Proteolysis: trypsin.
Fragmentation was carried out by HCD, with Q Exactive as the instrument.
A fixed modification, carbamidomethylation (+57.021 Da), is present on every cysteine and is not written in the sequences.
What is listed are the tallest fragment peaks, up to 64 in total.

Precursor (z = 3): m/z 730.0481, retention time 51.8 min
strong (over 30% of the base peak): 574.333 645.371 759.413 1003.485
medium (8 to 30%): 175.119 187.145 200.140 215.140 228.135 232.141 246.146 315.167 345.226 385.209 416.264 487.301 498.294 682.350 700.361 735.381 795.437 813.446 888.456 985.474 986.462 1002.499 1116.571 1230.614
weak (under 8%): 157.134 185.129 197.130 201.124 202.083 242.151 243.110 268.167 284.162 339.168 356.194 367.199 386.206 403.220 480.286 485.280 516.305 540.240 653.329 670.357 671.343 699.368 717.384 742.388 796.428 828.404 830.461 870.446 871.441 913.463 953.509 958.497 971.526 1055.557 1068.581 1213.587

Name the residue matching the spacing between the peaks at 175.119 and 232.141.
The spacing of 57.022 matches glycine (G), whose residue mass is 57.021.

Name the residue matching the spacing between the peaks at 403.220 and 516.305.
A difference of 113.085 is observed; it matches leucine or isoleucine (L/I), residue mass 113.084.

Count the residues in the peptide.
Number of residues: 21.

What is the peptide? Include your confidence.
LTSTISNLQNIN[+0.9840]ENASAALGR
ID confidence: 0.98
Runners-up: none

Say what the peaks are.
157.134 = int(AL-CO), 175.119 = y1, 185.129 = int(AL), 187.145 = a2, 197.130 = b2-H2O, 200.140 = int(NL-CO), 201.124 = int(IS), 202.083 = int(SN), 215.140 = b2, 228.135 = int(NL), 232.141 = y2, 242.151 = int(LQ), 243.110 = int(QN), 284.162 = b3-H2O, 315.167 = int(ISN), 345.226 = y3, 356.194 = int(NLQ), 385.209 = b4-H2O, 403.220 = b4, 416.264 = y4, 487.301 = y5, 498.294 = b5-H2O, 516.305 = b5, 574.333 = y6, 645.371 = y7, 699.368 = b7-H2O, 700.361 = b7-NH3, 717.384 = b7, 742.388 = y8-NH3, 759.413 = y8, 813.446 = b8-NH3, 828.404 = y16-NH3++, 830.461 = b8, 870.446 = y9-H2O, 888.456 = y9, 985.474 = y10-H2O, 986.462 = y10-NH3, 1003.485 = y10, 1116.571 = y11, 1213.587 = y12-NH3, 1230.614 = y12

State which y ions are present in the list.
y1, y2, y3, y4, y5, y6, y7, y8, y9, y10, y11 and y12.

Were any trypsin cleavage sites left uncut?
No missed sites.

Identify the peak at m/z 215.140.
The signal at m/z 215.140 corresponds to b2, namely the first 2 residues (LT), charge 1+.